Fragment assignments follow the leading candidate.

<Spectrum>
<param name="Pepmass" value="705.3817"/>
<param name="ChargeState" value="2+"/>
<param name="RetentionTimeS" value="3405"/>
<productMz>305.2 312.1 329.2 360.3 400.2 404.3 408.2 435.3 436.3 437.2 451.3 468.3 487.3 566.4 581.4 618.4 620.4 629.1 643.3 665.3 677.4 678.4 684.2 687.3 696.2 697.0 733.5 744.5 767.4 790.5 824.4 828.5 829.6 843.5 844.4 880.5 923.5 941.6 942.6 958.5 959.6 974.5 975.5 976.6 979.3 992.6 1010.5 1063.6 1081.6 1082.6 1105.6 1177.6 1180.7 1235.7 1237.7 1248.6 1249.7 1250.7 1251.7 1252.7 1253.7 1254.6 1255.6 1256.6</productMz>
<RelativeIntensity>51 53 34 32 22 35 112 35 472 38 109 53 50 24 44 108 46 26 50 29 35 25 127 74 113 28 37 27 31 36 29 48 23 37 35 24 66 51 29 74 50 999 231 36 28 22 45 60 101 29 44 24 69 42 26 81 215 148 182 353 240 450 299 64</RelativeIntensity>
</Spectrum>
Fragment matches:
m/z 329.2: y3 +PGR
m/z 400.2: y4 +A
m/z 487.3: y5 +S
m/z 643.3: y7 +GV
m/z 790.5: y8 +F
m/z 974.5: y10 +PS
m/z 436.3: b1 +[TMTpro]-M
m/z 620.4: b3 +PS
m/z 767.4: b4 +F
m/z 824.4: b5 +G
m/z 923.5: b6 +V
m/z 1010.5: b7 +S
m/z 1081.6: b8 +A
m/z 1235.7: b10 +PG
m/z 312.1: y3-NH3
m/z 992.6: b7-H2O
m/z 1063.6: b8-H2O
m/z 408.2: a1
m/z 696.2: precursor-H2O 2+
m/z 437.2: b1 iso1
m/z 975.5: y10 iso1
m/z 1082.6: b8 iso1
ID: [TMTpro]-MPSFGVSAPGR, 99%
Elemental formula: C56[13C]7H101N15[15N]2O17S
Mass error: +2.2 ppm
Share of listed intensity explained: 43%
Source protein: Protein AHNAK2 (AHNAK2, Q8IVF2)
Organism: Homo sapiens
Observed mass: 1408.749 Da

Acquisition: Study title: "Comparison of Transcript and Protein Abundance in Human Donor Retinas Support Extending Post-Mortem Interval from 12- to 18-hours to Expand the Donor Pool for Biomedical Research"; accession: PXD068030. Sample organism: Homo sapiens. Retina punches were lysed in SDS/TEAB by bead beating and sonication, then S-Trap trypsin digested and TMTpro 16-plex labelled. The mixture was split into 20 online high-pH fractions, then run on low-pH 140-min RP LC on an Orbitrap Eclipse with SPS-MS3. Sample details: material: retina (macular punch inferior to fovea); mixed in multiplex: post-mortem interval 12 h and 18 h, 7 donors; fraction: high pH fraction 30% acetonitrile. Protein digestion was performed with trypsin. The instrument was Orbitrap Eclipse, and the fragmentation method was CID. Fragment tolerance: 0.5 m/z.